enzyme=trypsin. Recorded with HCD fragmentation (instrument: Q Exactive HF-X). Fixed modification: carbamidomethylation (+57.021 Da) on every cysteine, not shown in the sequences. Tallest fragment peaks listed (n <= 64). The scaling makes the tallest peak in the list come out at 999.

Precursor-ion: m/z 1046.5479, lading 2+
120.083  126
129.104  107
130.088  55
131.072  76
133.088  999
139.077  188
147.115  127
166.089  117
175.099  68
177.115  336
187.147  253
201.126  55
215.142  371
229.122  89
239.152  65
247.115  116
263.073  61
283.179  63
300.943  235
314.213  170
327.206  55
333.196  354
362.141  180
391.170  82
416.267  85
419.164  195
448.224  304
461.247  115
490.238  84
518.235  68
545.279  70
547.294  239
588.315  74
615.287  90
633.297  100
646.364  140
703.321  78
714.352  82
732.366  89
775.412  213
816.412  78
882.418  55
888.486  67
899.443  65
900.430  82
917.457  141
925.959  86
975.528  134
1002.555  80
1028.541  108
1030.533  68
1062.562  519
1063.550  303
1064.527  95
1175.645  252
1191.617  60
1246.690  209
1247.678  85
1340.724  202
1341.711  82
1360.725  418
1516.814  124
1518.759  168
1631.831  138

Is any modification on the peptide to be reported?
Yes, list oxidation on M4.

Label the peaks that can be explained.
y_1-H2O = 129.104, y_1-NH3 = 130.088, y_1 = 147.115, a_2 = 187.147, internal IS = 201.126, b_2 = 215.142, internal EV = 229.122, internal VM(ox) = 247.115, internal M(ox)D = 263.073, b_3 = 314.213, y_2 = 333.196, internal VM(ox)D = 362.141, internal VM(ox)DG = 419.164, y_3 = 448.224, b_4 = 461.247, y_4 = 547.294, y_10++ = 588.315, b_6-H2O = 615.287, b_6 = 633.297, y_5 = 646.364, b_7-H2O = 714.352, b_7 = 732.366, y_6 = 775.412, y_15++ = 816.412, y_7 = 888.486, b_9-H2O = 899.443, b_9-NH3 = 900.430, b_9 = 917.457, y_8 = 975.528, b_10 = 1030.533, y_9 = 1062.562, y_10 = 1175.645, y_11 = 1246.690, y_12 = 1360.725, y_14 = 1516.814, y_15 = 1631.831

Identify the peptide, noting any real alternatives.
TIVM(ox)DGVNAISSIEVVDWK (99%)

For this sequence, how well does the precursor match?
theoretical_mz=1046.5352; error=+12.2 ppm.